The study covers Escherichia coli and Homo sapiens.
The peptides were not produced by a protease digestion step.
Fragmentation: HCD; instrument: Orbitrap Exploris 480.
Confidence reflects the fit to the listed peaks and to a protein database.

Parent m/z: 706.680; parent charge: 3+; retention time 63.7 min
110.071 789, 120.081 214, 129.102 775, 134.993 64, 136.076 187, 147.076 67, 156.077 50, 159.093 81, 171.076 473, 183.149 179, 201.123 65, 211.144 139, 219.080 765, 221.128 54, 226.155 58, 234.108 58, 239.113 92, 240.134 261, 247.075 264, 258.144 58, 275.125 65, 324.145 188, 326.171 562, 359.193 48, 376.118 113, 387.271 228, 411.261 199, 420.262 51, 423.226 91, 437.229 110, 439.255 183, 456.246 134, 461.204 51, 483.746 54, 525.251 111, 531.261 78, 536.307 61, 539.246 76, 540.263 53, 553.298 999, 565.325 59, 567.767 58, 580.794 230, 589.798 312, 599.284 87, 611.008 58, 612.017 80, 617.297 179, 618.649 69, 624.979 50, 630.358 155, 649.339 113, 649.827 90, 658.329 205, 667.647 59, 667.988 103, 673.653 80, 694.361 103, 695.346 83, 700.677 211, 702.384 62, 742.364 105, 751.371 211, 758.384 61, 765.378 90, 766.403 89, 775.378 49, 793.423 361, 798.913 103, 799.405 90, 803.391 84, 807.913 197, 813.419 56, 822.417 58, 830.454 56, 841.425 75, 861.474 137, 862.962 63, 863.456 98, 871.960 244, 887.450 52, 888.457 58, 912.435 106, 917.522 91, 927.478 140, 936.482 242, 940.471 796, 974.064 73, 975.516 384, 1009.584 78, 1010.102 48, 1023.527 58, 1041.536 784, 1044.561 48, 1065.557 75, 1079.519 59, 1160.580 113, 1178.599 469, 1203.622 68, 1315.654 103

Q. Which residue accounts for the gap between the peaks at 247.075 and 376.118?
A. The match is glutamate (E): gap 129.043, residue mass 129.043.

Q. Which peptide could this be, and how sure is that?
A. DMEKIWHHTFYNELRV (0.99)

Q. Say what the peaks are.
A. immonium H (110.071) | immonium F (120.081) | immonium Y (136.076) | immonium W (159.093) | a2+ (219.080) | HT internal (239.113) | EK-H2O internal (240.134) | b2+ (247.075) | EK internal (258.144) | HH internal (275.125) | WH internal (324.145) | b3+ (376.118) | y3+ (387.271) | IWH internal (437.229) | WHH internal (461.204) | b8++ (539.246) | KIWH internal (565.325) | y9-H2O++ (580.794) | y9++ (589.798) | b5-H2O+ (599.284) | b5+ (617.297) | y5+ (630.358) | y10++ (658.329) | parent-H2O+++ (700.677) | y11-H2O++ (742.364) | y11++ (751.371) | y6+ (793.423) | y12-H2O++ (798.913) | y12-NH3++ (799.405) | y12++ (807.913) | y13-H2O++ (862.962) | y13-H2O++ 13C (863.456) | y13++ (871.960) | y14-H2O++ (927.478) | y14++ (936.482) | y8-H2O+ (1023.527) | y8+ (1041.536) | y9-H2O+ (1160.580) | y9+ (1178.599) | y10+ (1315.654)

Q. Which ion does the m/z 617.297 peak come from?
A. m/z 617.297 is assigned as b5+, that is, the first 5 residues (DMEKI), charge 1+.